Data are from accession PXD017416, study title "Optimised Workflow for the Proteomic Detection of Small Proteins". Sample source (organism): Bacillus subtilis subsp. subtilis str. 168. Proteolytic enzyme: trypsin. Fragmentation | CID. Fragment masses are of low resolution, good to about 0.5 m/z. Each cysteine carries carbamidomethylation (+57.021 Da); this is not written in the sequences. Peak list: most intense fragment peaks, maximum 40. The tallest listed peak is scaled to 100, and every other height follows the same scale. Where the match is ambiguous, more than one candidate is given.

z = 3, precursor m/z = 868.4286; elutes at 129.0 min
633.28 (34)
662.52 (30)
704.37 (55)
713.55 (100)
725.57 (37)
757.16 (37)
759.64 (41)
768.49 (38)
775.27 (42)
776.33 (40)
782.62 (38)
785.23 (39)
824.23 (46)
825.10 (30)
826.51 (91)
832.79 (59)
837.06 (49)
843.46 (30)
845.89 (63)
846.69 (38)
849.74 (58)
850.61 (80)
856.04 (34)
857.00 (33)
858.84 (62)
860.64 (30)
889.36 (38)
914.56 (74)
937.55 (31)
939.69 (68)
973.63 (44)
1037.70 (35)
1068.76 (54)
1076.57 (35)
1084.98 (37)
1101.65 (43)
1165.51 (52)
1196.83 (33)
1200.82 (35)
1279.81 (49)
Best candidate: NIAHDINQMQNQQEIIDYLFR - 99%
Mods: none
Theoretical neutral mass: 2602.2598 Da
Protein: Uncharacterized protein YbfF (ybfF, O31446)
Residues: 13-33
Organism: Bacillus subtilis
Fragment assignments: y5 at 713.55, y6 at 826.51, y7 at 939.69, y8 at 1068.76, y9 at 1196.83, y13^2 at 849.74, b9 at 1037.70, b11 at 1279.81, b12^2 at 704.37, b13^2 at 768.49, y17^2 or b18^2 at 1084.98